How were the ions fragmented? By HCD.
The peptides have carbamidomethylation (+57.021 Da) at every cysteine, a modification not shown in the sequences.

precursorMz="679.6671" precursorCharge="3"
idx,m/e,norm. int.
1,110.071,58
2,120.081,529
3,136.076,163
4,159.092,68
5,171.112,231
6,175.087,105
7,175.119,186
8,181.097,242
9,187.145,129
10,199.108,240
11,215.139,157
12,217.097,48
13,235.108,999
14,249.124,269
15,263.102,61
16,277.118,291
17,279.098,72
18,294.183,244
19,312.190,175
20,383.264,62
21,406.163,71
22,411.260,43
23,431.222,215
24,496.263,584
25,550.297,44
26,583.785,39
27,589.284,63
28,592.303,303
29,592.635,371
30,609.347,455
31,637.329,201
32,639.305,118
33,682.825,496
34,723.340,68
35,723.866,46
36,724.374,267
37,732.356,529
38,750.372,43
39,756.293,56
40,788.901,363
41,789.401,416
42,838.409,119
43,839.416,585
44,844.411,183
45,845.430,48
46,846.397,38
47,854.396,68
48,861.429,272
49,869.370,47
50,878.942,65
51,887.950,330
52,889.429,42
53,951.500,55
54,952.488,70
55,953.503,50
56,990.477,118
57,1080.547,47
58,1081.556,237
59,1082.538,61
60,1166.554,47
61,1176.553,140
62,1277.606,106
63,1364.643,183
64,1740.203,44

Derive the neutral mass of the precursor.
Evaluating 3 × (m/z − 1.00728) gives 2035.979 Da.

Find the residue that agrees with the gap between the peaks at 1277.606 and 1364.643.
Peak-to-peak difference 87.037; matches serine (S), residue mass 87.032.

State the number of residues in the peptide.
The peptide is 17 residues long.

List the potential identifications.
DFPTLVSTWEHDLPSHR (confident)

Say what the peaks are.
110.071 [Imm-H], 120.081 [Imm-F], 159.092 [Imm-W], 171.112 [int PT-28], 175.119 [y1], 181.097 [int PT-18], 187.145 [int TL-28], 199.108 [int PT], 215.139 [int TL], 235.108 [a2], 263.102 [b2], 294.183 [int PTL-18], 312.190 [int PTL], 411.260 [int PTLV], 431.222 [y7(2+)], 496.263 [y4], 592.303 [y15(3+)], 592.635 [y15(3+) isotope], 609.347 [y5], 639.305 [y10(2+)], 682.825 [y11(2+)], 724.374 [y6], 732.356 [y12(2+)], 788.901 [y13(2+)], 789.401 [y13(2+) isotope], 839.416 [y14(2+)], 844.411 [y7-17], 861.429 [b8], 878.942 [y15-18(2+)], 887.950 [y15(2+)], 990.477 [y8], 1176.553 [b10], 1277.606 [y10], 1364.643 [y11]